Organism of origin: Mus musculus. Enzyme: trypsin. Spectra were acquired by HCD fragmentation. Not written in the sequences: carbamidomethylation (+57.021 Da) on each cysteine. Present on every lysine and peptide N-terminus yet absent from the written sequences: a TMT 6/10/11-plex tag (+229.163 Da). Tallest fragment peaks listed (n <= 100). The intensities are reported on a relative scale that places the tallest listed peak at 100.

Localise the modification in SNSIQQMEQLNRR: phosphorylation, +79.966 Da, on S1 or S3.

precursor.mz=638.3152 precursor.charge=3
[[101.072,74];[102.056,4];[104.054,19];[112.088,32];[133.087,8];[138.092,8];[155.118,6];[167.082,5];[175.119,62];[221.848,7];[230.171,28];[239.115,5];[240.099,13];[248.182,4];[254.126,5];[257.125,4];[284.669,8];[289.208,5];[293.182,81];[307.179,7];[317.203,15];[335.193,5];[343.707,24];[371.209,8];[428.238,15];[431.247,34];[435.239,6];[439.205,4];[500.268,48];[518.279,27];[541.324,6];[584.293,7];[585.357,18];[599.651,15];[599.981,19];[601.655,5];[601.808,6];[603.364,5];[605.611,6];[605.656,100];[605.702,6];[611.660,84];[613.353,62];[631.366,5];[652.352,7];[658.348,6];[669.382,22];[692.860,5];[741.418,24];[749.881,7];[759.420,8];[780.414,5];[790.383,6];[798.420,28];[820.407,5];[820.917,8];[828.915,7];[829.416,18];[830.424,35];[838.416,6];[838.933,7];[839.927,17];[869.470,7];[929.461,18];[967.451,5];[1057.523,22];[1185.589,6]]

Take b1+ at 317.203 and b2+ at 431.247: this evidence fits S3 and not S1. The peptide is SNS[Phospho]IQQMEQLNRR, with the modification on S3.

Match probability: 0.99
Fragment assignments:
m/z 101.072: Q immonium
m/z 102.056: E immonium
m/z 104.054: M immonium
m/z 112.088: R-NH3 immonium
m/z 175.119: y1+
m/z 230.171: intact tag
m/z 257.125: QQ internal
m/z 289.208: a1+
m/z 317.203: b1+
m/z 335.193: y5-NH3++
m/z 343.707: y5++
m/z 428.238: y3-NH3+
m/z 431.247: b2+
m/z 500.268: b3-H3PO4+
m/z 541.324: y4-NH3+
m/z 601.808: y9++
m/z 605.656: p-H3PO4+++
m/z 613.353: b4-H3PO4+
m/z 658.348: y10++
m/z 669.382: y5-NH3+
m/z 692.860: y11-H3PO4++
m/z 741.418: b5-H3PO4+
m/z 749.881: y12-H3PO4++
m/z 798.420: y6-NH3+
m/z 820.917: b12-H3PO4++
m/z 869.470: b6-H3PO4+
m/z 929.461: y7-NH3+
m/z 967.451: b6+
m/z 1057.523: y8-NH3+
m/z 1185.589: y9-NH3+